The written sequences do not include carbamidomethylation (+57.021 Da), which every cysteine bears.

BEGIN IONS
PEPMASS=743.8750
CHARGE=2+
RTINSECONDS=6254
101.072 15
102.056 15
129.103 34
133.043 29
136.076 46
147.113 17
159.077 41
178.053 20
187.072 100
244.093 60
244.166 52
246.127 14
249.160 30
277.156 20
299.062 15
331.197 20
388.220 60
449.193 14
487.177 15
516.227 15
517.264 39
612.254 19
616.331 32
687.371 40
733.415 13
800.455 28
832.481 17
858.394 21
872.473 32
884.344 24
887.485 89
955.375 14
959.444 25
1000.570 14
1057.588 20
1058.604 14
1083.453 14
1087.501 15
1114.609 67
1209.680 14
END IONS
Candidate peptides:
- DAGEGGLSLAVEGPSK [99%]
Modifications: none | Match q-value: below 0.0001 | Observed mass: 1485.735 Da | Stretches of unproven order: D1-A2, P14-S15
Peak assignments: [(102.056, "imm E"), (129.103, "y1-18"), (147.113, "y1"), (159.077, "a2"), (187.072, "b2"), (244.093, "b3"), (331.197, "y3"), (388.220, "y4"), (487.177, "b6"), (517.264, "y5"), (616.331, "y6"), (687.371, "y7"), (800.455, "y8"), (887.485, "y9"), (1000.570, "y10"), (1057.588, "y11"), (1114.609, "y12")]

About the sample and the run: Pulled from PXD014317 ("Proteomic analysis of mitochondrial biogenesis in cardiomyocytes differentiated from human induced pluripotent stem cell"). The study covers Homo sapiens and Mus musculus. The protease here was trypsin. The mass spectrometer used for acquisition was Q Exactive.